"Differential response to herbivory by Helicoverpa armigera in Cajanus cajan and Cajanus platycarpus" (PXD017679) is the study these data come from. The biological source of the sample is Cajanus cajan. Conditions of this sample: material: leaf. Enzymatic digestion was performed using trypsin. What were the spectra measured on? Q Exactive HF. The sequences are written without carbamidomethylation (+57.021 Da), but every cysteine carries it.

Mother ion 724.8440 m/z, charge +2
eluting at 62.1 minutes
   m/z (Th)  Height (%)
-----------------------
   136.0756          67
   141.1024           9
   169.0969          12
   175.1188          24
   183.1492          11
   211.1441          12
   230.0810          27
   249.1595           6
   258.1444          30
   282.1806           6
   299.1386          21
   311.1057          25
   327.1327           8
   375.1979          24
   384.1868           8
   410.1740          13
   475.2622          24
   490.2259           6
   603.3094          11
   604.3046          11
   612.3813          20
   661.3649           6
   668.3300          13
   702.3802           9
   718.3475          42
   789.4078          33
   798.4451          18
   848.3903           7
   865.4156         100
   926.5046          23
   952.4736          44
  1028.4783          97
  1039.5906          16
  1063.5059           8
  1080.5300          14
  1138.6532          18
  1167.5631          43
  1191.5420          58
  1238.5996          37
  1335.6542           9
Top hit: SGIYYFNETQAR
P(correct): 99%
PTMs: none; Elemental formula: C65H93N17O21; Monoisotopic mass: 1447.6732 Da; Mass error: +0.2 ppm; Matched intensity: 51%; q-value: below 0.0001; Measured neutral mass: 1447.673 Da
Identified fragments: y1 = 175.12, y4 = 475.26, y5 = 604.30, y6 = 718.35, y7 = 865.42, y8 = 1028.48, y9 = 1191.54, b3 = 258.14, y7-NH3 = 848.39, int YY-CO = 299.14, int YY = 327.13, immonium Y = 136.08
Probably co-isolated: YM(+15.99)VIQGEPGAVIR (2+, m/z 724.88): b2 = 311.11, b3 = 410.17, y6 = 612.38, y8 = 798.45, y9 = 926.50, y10 = 1039.59, y11 = 1138.65